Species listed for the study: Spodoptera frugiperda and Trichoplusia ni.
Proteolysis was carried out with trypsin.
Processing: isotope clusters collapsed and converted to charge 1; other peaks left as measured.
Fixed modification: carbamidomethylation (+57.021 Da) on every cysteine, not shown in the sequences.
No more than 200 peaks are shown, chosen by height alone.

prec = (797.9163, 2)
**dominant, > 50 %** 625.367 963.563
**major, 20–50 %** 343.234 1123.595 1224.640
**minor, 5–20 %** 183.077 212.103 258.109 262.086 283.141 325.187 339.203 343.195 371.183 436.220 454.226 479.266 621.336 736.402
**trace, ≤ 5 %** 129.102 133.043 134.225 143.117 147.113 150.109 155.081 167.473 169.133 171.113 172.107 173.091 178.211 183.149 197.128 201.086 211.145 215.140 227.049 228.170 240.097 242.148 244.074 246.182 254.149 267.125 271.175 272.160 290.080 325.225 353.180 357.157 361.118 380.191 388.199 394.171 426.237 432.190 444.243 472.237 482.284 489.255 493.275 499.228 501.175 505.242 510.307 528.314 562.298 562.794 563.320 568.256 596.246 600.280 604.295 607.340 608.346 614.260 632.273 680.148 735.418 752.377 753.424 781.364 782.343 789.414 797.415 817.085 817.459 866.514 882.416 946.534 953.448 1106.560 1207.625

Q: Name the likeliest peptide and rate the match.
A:
#1 EAGLTCPLQPGQPVK (confidence 0.99)

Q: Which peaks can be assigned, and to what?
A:
y1	147.11
y2	246.18
y3	343.23
y5	528.31
y6	625.37
y7	753.42
y8	866.51
y9	963.56
y9^2	482.28
y10	1123.60
y10^2	562.30
y11	1224.64
b2	201.09
b3	258.11
b5	472.24
b6	632.27
y1-H2O	129.10
y2-H2O	228.17
y3-H2O	325.23
y6-NH3	608.35
y7-NH3	736.40
y9-NH3	946.53
y10-NH3	1106.56
y11-NH3	1207.63
b2-H2O	183.08
b3-H2O	240.10
b4-H2O	353.18
b5-H2O	454.23
b6-H2O	614.26
b9-NH3	953.45
a2	173.09
a5	444.24
int(GL-CO)	143.12
int(PG)	155.08
int(PV-CO)	169.13
int(GL)	171.11
int(PL-CO)	183.15
int(PV)	197.13
int(PL)	211.15
int(LT)	215.14
int(LQ)	242.15
int(TC-H2O)	244.07
int(GLT-H2O)	254.15
int(TC)	262.09
int(GLT)	272.16
int(QPG)	283.14
int(QPV)	325.19
int(PLQ)	339.20
int(AGLT)	343.20
int(PGQP)	380.19
int(GLTC)	432.19
int(PLQPG)	493.28
int(PLQPGQ)	621.34
Imm-C(cam)	133.04

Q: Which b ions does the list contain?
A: b2, b3, b5 and b6.

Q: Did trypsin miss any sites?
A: It has none.

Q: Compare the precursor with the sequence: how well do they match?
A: The mass error is -0.3 ppm, as the calculated m/z is 797.9165.

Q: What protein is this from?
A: Ecdysteroid-regulated 16 kDa protein-like (LOC113503728, A0A7E5WMM5, Trichoplusia ni), residues 91 to 105.